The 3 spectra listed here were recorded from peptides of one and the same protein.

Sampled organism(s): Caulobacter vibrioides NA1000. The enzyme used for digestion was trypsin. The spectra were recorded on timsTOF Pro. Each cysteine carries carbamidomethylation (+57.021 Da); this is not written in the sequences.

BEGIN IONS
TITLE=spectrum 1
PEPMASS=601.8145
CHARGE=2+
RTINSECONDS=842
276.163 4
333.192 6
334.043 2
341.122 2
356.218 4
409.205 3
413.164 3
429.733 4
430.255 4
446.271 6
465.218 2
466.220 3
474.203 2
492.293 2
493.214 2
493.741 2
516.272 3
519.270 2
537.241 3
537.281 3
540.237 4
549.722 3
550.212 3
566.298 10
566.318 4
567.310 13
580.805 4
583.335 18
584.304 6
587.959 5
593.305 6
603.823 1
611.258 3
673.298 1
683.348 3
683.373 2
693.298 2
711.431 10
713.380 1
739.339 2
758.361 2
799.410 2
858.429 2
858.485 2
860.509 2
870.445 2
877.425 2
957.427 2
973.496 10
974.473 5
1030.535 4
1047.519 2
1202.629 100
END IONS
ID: ATGDFKHLGTR (confidence 99%)
Assignments:
  1202.63 parent
  583.34 y5
  566.30 y10^2
  711.43 y6
  593.31 parent-NH3^2
  333.19 y3
  446.27 y4
  1030.54 y9
  356.22 y6^2
  276.16 y2
  474.20 b5-H2O
  858.49 y7
  870.45 b8
  739.34 b7-H2O

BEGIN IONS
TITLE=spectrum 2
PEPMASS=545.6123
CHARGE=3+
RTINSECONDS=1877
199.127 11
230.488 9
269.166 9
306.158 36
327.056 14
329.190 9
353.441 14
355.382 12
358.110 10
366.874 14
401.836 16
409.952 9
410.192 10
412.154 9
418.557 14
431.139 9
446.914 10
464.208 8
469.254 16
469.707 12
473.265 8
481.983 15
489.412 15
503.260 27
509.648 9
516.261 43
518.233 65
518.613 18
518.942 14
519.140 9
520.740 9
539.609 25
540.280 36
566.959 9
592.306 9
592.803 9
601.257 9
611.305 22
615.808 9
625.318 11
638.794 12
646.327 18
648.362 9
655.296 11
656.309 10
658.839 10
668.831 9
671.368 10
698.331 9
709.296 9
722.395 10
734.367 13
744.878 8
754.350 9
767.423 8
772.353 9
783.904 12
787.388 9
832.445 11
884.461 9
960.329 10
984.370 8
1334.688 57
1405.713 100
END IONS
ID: AGTALM[+15.9949]EIVSKPDMR (confidence 99%)
Assignments:
  1405.71 y12
  518.23 y4
  1334.69 y11
  306.16 y2
  539.61 parent-H2O^3
  611.31 y10^2
  646.33 y5
  832.45 y7
  658.84 y11-H2O^2
  884.46 b9-H2O
  473.27 y8^2
  744.88 y13-H2O^2

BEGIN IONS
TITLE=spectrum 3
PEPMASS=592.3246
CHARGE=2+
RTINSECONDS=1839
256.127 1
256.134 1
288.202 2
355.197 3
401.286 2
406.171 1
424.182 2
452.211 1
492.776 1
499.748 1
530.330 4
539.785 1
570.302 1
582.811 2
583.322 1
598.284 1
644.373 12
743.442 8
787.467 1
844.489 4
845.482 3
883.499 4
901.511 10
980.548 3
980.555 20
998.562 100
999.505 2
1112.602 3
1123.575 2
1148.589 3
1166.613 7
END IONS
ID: ANPGTVNELLR (confidence 99%)
Assignments:
  998.56 y9
  980.56 y9-H2O
  644.37 y5
  901.51 y8
  743.44 y6
  883.50 y8-H2O
  530.33 y4
  844.49 y7
  355.20 internal PGTV
  1112.60 y10
  424.18 b5-NH3
  401.29 y3
  288.20 y2
  583.32 parent-H2O^2
  256.13 internal PGT
  598.28 internal PGTVNE

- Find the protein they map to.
  Aspartyl/glutamyl-tRNA(Asn/Gln) amidotransferase subunit B (gatB, Q9A5L1).

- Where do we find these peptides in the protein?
  AGTALMEIVSKPDMR (159-173), ATGDFKHLGTR (223-233), ANPGTVNELLR (482-492).

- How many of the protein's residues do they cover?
  Coverage = 37/498 residues = 7%.